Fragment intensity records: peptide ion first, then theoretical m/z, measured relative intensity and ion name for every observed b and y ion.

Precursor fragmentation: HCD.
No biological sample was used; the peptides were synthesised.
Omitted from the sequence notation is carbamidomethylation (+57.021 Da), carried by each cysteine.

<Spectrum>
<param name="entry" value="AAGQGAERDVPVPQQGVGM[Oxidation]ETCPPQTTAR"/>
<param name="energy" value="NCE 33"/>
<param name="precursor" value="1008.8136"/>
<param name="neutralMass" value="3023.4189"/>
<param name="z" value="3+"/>
<mz_values>143.081 175.119 200.103 246.156 328.162 337.185 347.204 385.711 428.699 448.251 456.220 465.727 478.233 526.760 576.294 576.310 624.820 673.363 682.800 732.334 741.364 752.879 760.845 770.416 781.390 824.875 830.924 856.391 888.904 930.446 937.430 955.459 1031.494 1035.491 1052.512 1142.538 1151.580 1160.536 1307.572 1349.140 1364.593 1376.692 1463.662 1504.750 1520.683 1561.772 1648.742 1660.840 1717.862</mz_values>
<intensity_values>3 8 1 7 1 5 10 23 1 13 1 2 3 8 5 5 1 16 1 1 3 2 1 91 4 3 1 20 1 24 34 33 20 2 2 1 100 13 3 1 20 8 2 5 7 2 2 3 1</intensity_values>
<ann>"b2" "y1" "b3" "y2" "b4" "y6 2+" "y3" "y7 2+" "b9 2+" "y4" "b6" "y8 2+" "b10 2+" "b11 2+" "b12 2+" "y5" "b13 2+" "y6" "y12 2+" "y13 2+" "b8" "b15 2+" "y14 2+" "y7" "b16 2+" "y15 2+" "b17 2+" "b9" "y16 2+" "y8" "y17 2+" "b10" "y9" "y19 2+" "b11" "y21 2+" "b12" "y10" "y11" "y25 2+" "y12" "b14" "y13" "b15" "y14" "b16" "y15" "b17" "b18"</ann>
</Spectrum>

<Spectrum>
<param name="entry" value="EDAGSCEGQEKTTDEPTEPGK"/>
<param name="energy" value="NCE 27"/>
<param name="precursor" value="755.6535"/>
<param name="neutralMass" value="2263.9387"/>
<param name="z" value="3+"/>
<mz_values>147.113 204.134 245.077 301.187 314.669 316.114 373.135 601.799 628.330 666.320 730.349 757.373 758.860 823.381 872.400 903.397 946.913 973.447 975.423 1010.942 1068.455 1074.495</mz_values>
<intensity_values>5 4 39 90 16 8 4 20 45 15 9 25 58 45 31 81 47 19 100 47 9 18</intensity_values>
<ann>"y1" "y2" "b2" "y3" "y6 2+" "b3" "b4" "y11 2+" "y6" "y12 2+" "y13 2+" "y7" "y14 2+" "y15 2+" "y8" "y16 2+" "y17 2+" "y9" "y18 2+" "y19 2+" "y20 2+" "y10"</ann>
</Spectrum>

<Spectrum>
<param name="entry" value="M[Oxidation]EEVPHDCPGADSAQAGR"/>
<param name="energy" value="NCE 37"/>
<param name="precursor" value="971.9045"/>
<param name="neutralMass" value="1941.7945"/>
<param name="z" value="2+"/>
<mz_values>277.085 303.178 406.128 505.196 589.305 671.284 704.332 719.810 832.391 929.444 1089.474 1204.501 1341.560 1438.613</mz_values>
<intensity_values>60 9 65 9 62 39 11 64 12 100 70 73 14 83</intensity_values>
<ann>"b2" "y3" "b3" "b4" "y6" "y13 2+" "y7" "y14 2+" "y9" "y10" "y11" "y12" "y13" "y14"</ann>
</Spectrum>

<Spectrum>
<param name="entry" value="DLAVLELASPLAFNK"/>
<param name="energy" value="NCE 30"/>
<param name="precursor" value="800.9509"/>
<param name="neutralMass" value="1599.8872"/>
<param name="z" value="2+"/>
<mz_values>147.113 229.118 261.156 300.155 399.224 408.224 479.261 512.308 641.350 689.398 776.430 825.472 847.467 960.551 1009.556 1089.594 1202.678</mz_values>
<intensity_values>30 61 32 100 50 16 13 16 30 29 49 10 44 26 18 29 31</intensity_values>
<ann>"y1" "b2" "y2" "b3" "b4" "y3" "y4" "b5" "b6" "y6" "y7" "b8" "y8" "y9" "b10" "y10" "y11"</ann>
</Spectrum>

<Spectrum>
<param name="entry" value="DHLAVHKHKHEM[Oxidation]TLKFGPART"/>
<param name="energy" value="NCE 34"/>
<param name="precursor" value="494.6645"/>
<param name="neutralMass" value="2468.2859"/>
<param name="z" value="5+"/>
<mz_values>120.066 222.632 251.143 253.093 276.167 324.677 337.174 347.204 356.202 366.177 388.724 401.222 437.214 444.257 444.902 445.266 468.575 469.751 493.914 495.790 501.278 511.273 533.799 536.283 556.959 565.291 569.308 599.658 607.990 633.829 645.344 648.346 673.342 678.367 702.046 702.359 766.406 776.441 785.427 790.891 801.437 834.936 847.433 898.983 990.573</mz_values>
<intensity_values>8 48 15 100 2 10 5 18 2 21 8 10 20 46 4 13 7 1 1 5 71 7 3 16 17 5 4 6 1 3 6 27 3 2 2 7 2 5 1 1 2 2 2 1 1</intensity_values>
<ann>"y1" "y4 2+" "y5 2+" "b2" "y2" "y6 2+" "b6 2+" "y3" "b9 3+" "b3" "y7 2+" "b7 2+" "b4" "y4" "b11 3+" "y8 2+" "y12 3+" "b8 2+" "b12 3+" "y9 2+" "y5" "y13 3+" "b9 2+" "b5" "y14 3+" "b14 3+" "y10 2+" "y15 3+" "b15 3+" "y11 2+" "y16 3+" "y6" "b6" "y17 3+" "y18 3+" "y12 2+" "y13 2+" "y7" "y20 3+" "b13 2+" "b7" "y14 2+" "b14 2+" "y15 2+" "y9"</ann>
</Spectrum>

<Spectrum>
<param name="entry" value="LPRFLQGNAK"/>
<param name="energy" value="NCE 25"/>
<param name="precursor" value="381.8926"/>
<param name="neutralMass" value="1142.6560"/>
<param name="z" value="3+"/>
<mz_values>147.113 184.126 195.111 211.144 218.150 257.660 259.140 314.202 315.682 332.193 367.245 378.232 389.214 389.216 406.742 463.764 467.267 514.314 515.793 517.273 627.398 630.357 755.456 777.425 812.478 926.521</mz_values>
<intensity_values>3 1 1 1 2 1 1 1 1 1 1 1 8 8 1 1 5 4 100 3 2 1 1 1 1 1</intensity_values>
<ann>"y1" "b3 2+" "y4 2+" "b2" "y2" "b4 2+" "y5 2+" "b5 2+" "y6 2+" "y3" "b3" "b6 2+" "y4" "y7 2+" "b7 2+" "b8 2+" "y8 2+" "b4" "y9 2+" "y5" "b5" "y6" "b6" "y7" "b7" "b8"</ann>
</Spectrum>

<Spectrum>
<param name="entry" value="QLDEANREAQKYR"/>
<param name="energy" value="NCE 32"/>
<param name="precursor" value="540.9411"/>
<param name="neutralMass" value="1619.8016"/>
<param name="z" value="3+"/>
<mz_values>175.119 242.150 333.190 338.182 466.277 532.783 568.302 594.336 632.823 665.373 690.337 746.879</mz_values>
<intensity_values>15 4 3 5 6 14 30 7 30 3 100 15</intensity_values>
<ann>"y1" "b2" "y5 2+" "y2" "y3" "y8 2+" "y9 2+" "y4" "y10 2+" "y5" "y11 2+" "y12 2+"</ann>
</Spectrum>

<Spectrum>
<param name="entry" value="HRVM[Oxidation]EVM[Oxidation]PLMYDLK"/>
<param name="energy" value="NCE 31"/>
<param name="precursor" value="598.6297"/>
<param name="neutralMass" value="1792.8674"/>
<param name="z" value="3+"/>
<mz_values>147.113 260.197 294.167 335.160 335.167 375.224 384.695 440.236 458.212 506.739 538.287 563.281 669.314 669.328 768.382 879.464 915.418 1026.500</mz_values>
<intensity_values>83 71 7 50 50 8 73 8 100 8 20 23 43 43 48 100 28 10</intensity_values>
<ann>"y1" "y2" "b2" "b5 2+" "y5 2+" "y3" "b6 2+" "y7 2+" "b7 2+" "b8 2+" "y4" "b9 2+" "b5" "y5" "b6" "y7" "b7" "y8"</ann>
</Spectrum>

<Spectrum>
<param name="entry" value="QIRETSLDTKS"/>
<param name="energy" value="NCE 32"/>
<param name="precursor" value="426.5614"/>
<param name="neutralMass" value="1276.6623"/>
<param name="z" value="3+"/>
<mz_values>106.050 225.613 234.145 242.150 282.155 314.674 335.193 358.190 398.251 450.219 518.767 527.294 563.304 575.309 586.817 628.341 650.336 715.373 751.383 828.457 943.484 1044.532</mz_values>
<intensity_values>17 1 54 2 7 3 86 2 4 100 9 9 33 9 3 13 15 36 2 4 9 2</intensity_values>
<ann>"y1" "y4 2+" "y2" "b2" "y5 2+" "b5 2+" "y3" "b6 2+" "b3" "y4" "y9 2+" "b4" "y5" "y10 2+" "b10 2+" "b5" "y6" "b6" "y7" "b7" "b8" "b9"</ann>
</Spectrum>

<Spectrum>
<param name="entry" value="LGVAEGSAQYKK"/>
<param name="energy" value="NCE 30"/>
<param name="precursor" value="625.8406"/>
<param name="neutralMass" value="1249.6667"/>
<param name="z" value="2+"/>
<mz_values>147.113 171.113 270.181 275.208 438.271 491.254 540.788 569.299 724.399 781.420 910.463 981.500</mz_values>
<intensity_values>18 39 50 26 19 41 29 68 18 100 91 98</intensity_values>
<ann>"y1" "b2" "b3" "y2" "y3" "y9 2+" "y10 2+" "y11 2+" "y6" "y7" "y8" "y9"</ann>
</Spectrum>

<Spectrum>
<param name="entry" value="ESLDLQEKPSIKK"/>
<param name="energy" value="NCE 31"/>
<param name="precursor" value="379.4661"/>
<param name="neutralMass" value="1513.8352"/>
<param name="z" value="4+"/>
<mz_values>147.113 159.113 217.082 275.208 286.692 350.739 357.557 388.292 395.899 415.261 433.594 445.193 475.324 479.290 535.832 572.377 593.346 700.472 829.514 957.573</mz_values>
<intensity_values>100 5 6 34 13 11 12 9 5 11 3 3 18 41 36 98 69 16 19 4</intensity_values>
<ann>"y1" "y4 3+" "b2" "y2" "y5 2+" "y6 2+" "y9 3+" "y3" "y10 3+" "y7 2+" "y11 3+" "b4" "y4" "y8 2+" "y9 2+" "y5" "y10 2+" "y6" "y7" "y8"</ann>
</Spectrum>